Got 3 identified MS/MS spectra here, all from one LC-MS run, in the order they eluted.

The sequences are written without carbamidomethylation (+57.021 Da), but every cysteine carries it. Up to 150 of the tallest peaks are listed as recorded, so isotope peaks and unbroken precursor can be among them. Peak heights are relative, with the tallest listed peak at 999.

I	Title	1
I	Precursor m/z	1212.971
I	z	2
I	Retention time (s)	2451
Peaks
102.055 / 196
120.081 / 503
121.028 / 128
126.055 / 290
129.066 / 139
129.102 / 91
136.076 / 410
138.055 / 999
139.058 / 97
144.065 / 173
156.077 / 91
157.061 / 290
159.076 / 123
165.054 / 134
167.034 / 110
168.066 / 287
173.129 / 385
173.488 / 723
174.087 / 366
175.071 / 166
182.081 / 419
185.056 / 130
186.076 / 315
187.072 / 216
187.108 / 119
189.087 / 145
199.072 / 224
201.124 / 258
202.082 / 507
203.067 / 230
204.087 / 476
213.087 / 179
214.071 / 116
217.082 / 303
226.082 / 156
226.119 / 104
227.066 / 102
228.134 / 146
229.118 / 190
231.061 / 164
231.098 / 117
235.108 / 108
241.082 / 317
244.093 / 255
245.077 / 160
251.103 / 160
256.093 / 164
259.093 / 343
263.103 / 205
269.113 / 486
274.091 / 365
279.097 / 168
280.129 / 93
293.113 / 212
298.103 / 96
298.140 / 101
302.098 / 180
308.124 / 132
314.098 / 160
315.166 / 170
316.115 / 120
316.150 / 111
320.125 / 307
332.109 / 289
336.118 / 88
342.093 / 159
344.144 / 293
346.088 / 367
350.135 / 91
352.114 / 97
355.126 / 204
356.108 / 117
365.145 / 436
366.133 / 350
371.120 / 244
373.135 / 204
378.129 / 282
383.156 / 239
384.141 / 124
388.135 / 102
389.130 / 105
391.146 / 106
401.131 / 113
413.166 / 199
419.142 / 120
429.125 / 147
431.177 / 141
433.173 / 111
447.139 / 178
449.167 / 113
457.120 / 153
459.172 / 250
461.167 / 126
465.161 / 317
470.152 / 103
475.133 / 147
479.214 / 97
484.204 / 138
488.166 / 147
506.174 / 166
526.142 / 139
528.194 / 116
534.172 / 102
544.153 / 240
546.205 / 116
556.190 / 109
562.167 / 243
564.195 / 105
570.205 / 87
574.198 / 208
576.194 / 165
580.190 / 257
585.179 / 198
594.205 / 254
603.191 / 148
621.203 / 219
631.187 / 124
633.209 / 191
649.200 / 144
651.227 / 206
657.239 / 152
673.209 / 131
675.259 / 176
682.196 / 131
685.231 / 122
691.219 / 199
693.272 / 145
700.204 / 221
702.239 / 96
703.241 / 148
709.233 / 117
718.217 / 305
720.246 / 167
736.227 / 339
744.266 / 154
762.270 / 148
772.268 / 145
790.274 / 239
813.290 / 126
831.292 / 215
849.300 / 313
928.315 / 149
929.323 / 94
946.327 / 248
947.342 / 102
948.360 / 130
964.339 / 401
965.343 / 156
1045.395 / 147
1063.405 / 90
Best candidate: SSSEDDDLDVESDFDDASINSY (fairly high, 90%)
Peak assignments: 182.081 is y1 +Y, 269.113 is y2 +S, 383.156 is y3 +N, 175.071 is b2 +SS, 391.146 is b4 +SE, 506.174 is b5 +D, 621.203 is b6 +D, 736.227 is b7 +D, 964.339 is b9 +LD, 1063.405 is b10 +V, 251.103 is y2-18, 365.145 is y3-18, 366.133 is y3-17, 479.214 is y4-17, 157.061 is b2-18, 244.093 is b3-18, 373.135 is b4-18, 488.166 is b5-18, 603.191 is b6-18, 718.217 is b7-18, 946.327 is b9-18, 1045.395 is b10-18, 298.140 is VES-18 internal, 302.098 is DDA internal, 314.098 is SED-18 internal, 315.166 is SIN internal, 316.150 is VES internal, 332.109 is SED internal, 344.144 is DDL internal, 346.088 is DDD internal, 350.135 is SDF internal, 378.129 is DFD internal, 389.130 is DDAS internal, 419.142 is SSED internal, 431.177 is DVES internal, 447.139 is SEDD internal, 449.167 is FDDA internal, 459.172 is DDDL internal, 465.161 is SDFD internal, 475.133 is EDDD internal, 102.055 is imm E, 120.081 is imm F, 136.076 is imm Y, 965.343 is b9+i

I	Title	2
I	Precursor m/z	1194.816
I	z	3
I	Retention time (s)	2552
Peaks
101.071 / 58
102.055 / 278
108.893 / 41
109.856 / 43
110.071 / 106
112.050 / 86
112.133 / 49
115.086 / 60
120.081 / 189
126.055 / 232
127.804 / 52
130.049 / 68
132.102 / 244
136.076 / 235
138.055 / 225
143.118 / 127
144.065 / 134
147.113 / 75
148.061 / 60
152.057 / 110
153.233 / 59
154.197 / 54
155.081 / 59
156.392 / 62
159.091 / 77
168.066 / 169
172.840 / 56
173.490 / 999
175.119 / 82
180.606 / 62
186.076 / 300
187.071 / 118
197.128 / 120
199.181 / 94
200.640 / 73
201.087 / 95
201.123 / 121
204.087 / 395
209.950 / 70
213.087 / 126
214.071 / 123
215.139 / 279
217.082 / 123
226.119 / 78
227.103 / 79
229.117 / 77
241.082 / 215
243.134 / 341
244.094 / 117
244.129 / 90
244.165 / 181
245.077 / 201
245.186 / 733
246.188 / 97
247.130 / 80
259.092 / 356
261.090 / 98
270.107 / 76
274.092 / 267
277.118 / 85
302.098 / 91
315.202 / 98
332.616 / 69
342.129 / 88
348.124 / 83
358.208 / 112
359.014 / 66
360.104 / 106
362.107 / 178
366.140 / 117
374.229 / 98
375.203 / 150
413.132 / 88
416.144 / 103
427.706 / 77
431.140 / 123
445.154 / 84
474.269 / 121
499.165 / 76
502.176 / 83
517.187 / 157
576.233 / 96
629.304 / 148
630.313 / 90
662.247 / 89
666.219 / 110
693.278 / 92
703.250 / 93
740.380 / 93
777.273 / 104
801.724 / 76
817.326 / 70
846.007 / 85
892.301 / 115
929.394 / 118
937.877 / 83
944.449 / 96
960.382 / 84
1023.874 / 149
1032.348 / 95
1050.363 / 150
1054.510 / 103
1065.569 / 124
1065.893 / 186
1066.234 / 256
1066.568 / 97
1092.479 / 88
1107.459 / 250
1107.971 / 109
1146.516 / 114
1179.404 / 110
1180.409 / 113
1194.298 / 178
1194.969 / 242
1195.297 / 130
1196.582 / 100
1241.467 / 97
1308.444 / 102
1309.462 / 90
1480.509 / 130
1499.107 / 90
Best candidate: MESEGGADDSAEEGDLLDDDDNEDRGDDQLELI (fairly high, 90%)
Peak assignments: 132.102 is y1 +I, 245.186 is y2 +L, 374.229 is y3 +E, 261.090 is b2 +ME, 348.124 is b3 +S, 662.247 is b7, 777.273 is b8 +D, 892.301 is b9 +D, 1050.363 is b11 +SA, 1179.404 is b12 +E, 1308.444 is b13 +E, 1480.509 is b15 +GD, 1032.348 is b11-18, 101.071 is imm Q, 102.055 is imm E, 246.188 is y2+i, 1180.409 is b12+i

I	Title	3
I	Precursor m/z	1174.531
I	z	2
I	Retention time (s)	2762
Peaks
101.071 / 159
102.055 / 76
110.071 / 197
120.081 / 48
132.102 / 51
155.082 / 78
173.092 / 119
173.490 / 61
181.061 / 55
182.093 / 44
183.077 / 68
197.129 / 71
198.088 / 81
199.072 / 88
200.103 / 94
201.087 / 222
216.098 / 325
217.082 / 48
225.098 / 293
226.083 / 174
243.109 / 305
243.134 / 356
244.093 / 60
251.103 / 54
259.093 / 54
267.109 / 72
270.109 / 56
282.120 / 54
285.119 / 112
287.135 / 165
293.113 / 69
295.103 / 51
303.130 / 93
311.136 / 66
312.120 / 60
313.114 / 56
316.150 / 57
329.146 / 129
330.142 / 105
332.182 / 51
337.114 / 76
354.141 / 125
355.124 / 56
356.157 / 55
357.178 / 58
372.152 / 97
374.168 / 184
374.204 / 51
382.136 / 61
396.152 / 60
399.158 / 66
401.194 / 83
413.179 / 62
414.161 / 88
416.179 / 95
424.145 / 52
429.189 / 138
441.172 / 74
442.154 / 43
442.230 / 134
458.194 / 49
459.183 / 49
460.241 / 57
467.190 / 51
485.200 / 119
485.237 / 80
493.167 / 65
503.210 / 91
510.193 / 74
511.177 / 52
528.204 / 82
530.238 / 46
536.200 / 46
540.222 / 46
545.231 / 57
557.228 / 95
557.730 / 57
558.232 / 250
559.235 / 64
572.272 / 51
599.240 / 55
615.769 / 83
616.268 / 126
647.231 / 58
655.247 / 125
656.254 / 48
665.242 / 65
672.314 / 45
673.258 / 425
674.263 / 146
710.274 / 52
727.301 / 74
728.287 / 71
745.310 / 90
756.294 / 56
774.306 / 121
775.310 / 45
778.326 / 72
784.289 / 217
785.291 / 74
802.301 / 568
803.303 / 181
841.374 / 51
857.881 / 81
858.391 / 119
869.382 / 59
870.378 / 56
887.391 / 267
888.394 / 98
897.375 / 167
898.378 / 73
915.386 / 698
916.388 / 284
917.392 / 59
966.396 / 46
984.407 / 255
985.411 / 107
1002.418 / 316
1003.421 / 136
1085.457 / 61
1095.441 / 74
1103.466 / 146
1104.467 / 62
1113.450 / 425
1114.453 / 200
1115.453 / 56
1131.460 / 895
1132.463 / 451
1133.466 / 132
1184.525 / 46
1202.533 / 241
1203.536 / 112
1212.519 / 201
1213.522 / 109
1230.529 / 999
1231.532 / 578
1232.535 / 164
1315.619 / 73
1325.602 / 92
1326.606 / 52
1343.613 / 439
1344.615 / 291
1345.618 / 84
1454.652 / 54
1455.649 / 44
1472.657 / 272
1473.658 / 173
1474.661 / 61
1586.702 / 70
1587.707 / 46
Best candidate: HSGFEDELSEVLENQSSQAEL (high, 99%)
Peak assignments: 132.102 is y1 +L, 332.182 is y3 +AE, 460.241 is y4 +Q, 225.098 is b2 +HS, 282.120 is b3 +G, 429.189 is b4 +F, 558.232 is b5 +E, 673.258 is b6 +D, 802.301 is b7 +E, 915.386 is b8 +L, 1002.418 is b9 +S, 1131.460 is b10 +E, 1230.529 is b11 +V, 615.769 is b11(2+), 1343.613 is b12 +L, 672.314 is b12(2+), 1472.657 is b13 +E, 1586.702 is b14 +N, 857.881 is b15(2+) +Q, 243.134 is y2-18, 442.230 is y4-18, 858.391 is y8-18, 540.222 is b5-18, 655.247 is b6-18, 784.289 is b7-18, 897.375 is b8-18, 984.407 is b9-18, 1113.450 is b10-18, 557.228 is b10-18(2+), 1212.519 is b11-18, 1325.602 is b12-18, 1454.652 is b13-18, 401.194 is a4, 530.238 is a5, 774.306 is a7, 887.391 is a8, 1103.466 is a10, 1202.533 is a11, 1315.619 is a12, 173.092 is AE-28 internal, 183.077 is AE-18 internal, 198.088 is QS-18 internal, 199.072 is SE-18 internal, 200.103 is QA internal, 201.087 is AE internal, 216.098 is QS internal, 217.082 is SE internal, 226.083 is EN-18 internal, 243.109 is NQ internal, 244.093 is EN internal, 285.119 is QSS-18 internal, 287.135 is SQA internal, 303.130 is QSS internal, 311.136 is QAE-18 internal, 316.150 is SEV internal, 329.146 is QAE internal, 330.142 is NQS internal, 354.141 is ENQ-18 internal, 357.178 is LEN internal, 372.152 is ENQ internal, 374.168 is SSQA internal, 416.179 is SQAE internal, 459.183 is ENQS internal, 485.237 is LENQ internal, 101.071 is imm Q, 102.055 is imm E, 110.071 is imm H, 120.081 is imm F, 557.730 is b10-18(2+)+i, 559.235 is b5+i, 616.268 is b11(2+)+i, 656.254 is b6-18+i, 674.263 is b6+i, 775.310 is a7+i, 785.291 is b7-18+i, 803.303 is b7+i, 888.394 is a8+i, 898.378 is b8-18+i, 916.388 is b8+i, 917.392 is b8+2i, 985.411 is b9-18+i, 1003.421 is b9+i, 1104.467 is a10+i, 1114.453 is b10-18+i, 1115.453 is b10-18+2i, 1132.463 is b10+i, 1133.466 is b10+2i, 1203.536 is a11+i, 1213.522 is b11-18+i, 1231.532 is b11+i, 1232.535 is b11+2i, 1326.606 is b12-18+i, 1344.615 is b12+i, 1345.618 is b12+2i, 1455.649 is b13-18+i, 1473.658 is b13+i, 1474.661 is b13+2i, 1587.707 is b14+i

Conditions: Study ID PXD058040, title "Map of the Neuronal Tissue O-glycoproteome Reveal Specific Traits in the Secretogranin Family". organism=Homo sapiens. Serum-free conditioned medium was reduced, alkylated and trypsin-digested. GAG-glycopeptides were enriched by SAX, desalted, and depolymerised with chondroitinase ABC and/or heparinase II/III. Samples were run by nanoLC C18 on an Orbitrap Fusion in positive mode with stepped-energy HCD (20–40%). Experimental condition: strain: SH-SY5Y; material: conditioned culture medium (secretome); genotype: wild type; medium: serum-free RPMI. Digestion enzyme: trypsin. The instrument in this experiment was Orbitrap Fusion; ions were fragmented by HCD.